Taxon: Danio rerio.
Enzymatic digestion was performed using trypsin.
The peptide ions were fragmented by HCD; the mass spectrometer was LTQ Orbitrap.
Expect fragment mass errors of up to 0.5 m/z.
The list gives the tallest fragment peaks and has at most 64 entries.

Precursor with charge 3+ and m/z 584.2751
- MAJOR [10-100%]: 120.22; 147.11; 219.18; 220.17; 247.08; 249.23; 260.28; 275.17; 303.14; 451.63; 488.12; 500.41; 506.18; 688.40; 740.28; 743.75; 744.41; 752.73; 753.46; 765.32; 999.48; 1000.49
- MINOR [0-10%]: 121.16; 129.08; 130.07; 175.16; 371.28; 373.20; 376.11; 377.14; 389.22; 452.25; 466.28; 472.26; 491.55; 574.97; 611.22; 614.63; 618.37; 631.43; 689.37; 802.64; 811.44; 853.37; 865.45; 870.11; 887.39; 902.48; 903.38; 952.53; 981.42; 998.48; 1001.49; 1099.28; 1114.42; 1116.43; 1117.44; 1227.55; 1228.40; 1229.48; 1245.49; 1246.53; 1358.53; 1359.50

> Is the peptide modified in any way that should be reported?
No modifications to list.

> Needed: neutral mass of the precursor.
Take the m/z, subtract 1.00728, multiply what remains by 3, and you get 1749.803 Da.

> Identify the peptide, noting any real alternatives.
FVEFNDPHFNDELK (firm, 99%)

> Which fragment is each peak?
{"immonium F": 120.22, "y1-H2O+": 129.08, "y1+": 147.11, "a2+": 219.18, "b2+": 247.08, "y2+": 260.28, "y3-H2O+": 371.28, "b3+": 376.11, "y3+": 389.22, "y7++": 451.63, "y8++": 500.41, "y5+": 618.37, "y11++": 688.40, "y12-H2O++": 743.75, "y12++": 752.73, "y6+": 765.32, "y13++": 802.64, "y7+": 902.48, "y7+ M+1": 903.38, "y8+": 999.48, "y8+ M+1": 1000.49, "y9+": 1114.42, "b9-NH3+": 1116.43, "b9-NH3+ M+1": 1117.44, "y10+": 1228.40, "y10+ M+1": 1229.48}

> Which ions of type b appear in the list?
b2 and b3.